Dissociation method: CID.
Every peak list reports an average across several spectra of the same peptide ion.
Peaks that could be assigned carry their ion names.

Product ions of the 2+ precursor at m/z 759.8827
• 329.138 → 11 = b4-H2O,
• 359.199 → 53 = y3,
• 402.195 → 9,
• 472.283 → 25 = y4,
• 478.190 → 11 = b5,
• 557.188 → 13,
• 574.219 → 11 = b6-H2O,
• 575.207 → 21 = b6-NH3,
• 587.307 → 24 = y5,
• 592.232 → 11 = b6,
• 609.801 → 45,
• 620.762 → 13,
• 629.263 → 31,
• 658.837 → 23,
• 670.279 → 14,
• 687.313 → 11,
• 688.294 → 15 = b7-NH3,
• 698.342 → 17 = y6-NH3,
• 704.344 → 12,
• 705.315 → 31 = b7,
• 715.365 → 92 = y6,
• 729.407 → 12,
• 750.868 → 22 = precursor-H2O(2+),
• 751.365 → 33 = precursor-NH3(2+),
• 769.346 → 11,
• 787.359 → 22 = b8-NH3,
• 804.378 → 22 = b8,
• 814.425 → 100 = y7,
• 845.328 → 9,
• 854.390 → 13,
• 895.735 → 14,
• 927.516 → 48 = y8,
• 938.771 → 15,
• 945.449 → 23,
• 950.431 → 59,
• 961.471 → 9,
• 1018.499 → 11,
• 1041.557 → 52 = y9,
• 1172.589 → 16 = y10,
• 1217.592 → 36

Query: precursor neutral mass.
That works out to 1517.751 Da: (m/z − 1.00728) × 2.

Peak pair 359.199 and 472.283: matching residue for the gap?
It works out to 113.084, which fits leucine or isoleucine (L/I) (residue mass 113.084).

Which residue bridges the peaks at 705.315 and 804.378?
Between the peaks lies a gap of 99.063, matching valine (V), for which the residue mass is 99.068.

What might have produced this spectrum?
TSGTMNLVQDLPSR (confident)

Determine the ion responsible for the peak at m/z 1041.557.
The annotation at m/z 1041.557 is y9, which stands for the last 9 residues (NLVQDLPSR), charge 1+.